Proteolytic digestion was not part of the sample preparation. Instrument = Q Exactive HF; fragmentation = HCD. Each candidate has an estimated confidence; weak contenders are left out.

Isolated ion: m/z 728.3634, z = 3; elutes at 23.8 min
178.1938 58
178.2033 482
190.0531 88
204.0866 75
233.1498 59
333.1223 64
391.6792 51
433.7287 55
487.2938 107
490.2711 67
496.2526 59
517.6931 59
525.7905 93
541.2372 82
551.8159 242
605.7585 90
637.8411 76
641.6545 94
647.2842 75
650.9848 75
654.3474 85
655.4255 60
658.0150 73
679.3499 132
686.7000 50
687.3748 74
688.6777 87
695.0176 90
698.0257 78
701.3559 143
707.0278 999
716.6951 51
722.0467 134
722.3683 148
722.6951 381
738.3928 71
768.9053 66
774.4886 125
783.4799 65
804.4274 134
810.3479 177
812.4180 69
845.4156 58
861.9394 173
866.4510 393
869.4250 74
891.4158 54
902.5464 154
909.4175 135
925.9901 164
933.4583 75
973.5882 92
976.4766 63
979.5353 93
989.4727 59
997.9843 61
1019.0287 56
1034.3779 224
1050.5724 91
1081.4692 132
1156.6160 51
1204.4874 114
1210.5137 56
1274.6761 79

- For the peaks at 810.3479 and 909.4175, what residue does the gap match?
  Gap 99.0696: valine (V), residue mass 99.0684.

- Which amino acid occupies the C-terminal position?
  T (threonine).

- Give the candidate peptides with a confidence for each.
  1. M(ox)GQKDAYVGDEAQSKRGILT (confidence 0.99)

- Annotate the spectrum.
  - y2+, 233.15
- b3+, 333.12
- y9++, 487.29
- b10++, 541.24
- y10++, 551.82
- b11++, 605.76
- y12++, 637.84
- b6+, 647.28
- y19+++, 679.35
- y13++, 687.37
- precursor-H2O+++, 722.37
- precursor-NH3+++, 722.70
- y14++, 768.91
- y7+, 774.49
- y15++, 804.43
- b7+, 810.35
- b8-CH4SO+, 845.42
- y16++, 861.94
- y8+, 902.55
- b8+, 909.42
- y17++, 925.99
- y9+, 973.59
- b10+, 1081.47
- b11+, 1210.51
- y12+, 1274.68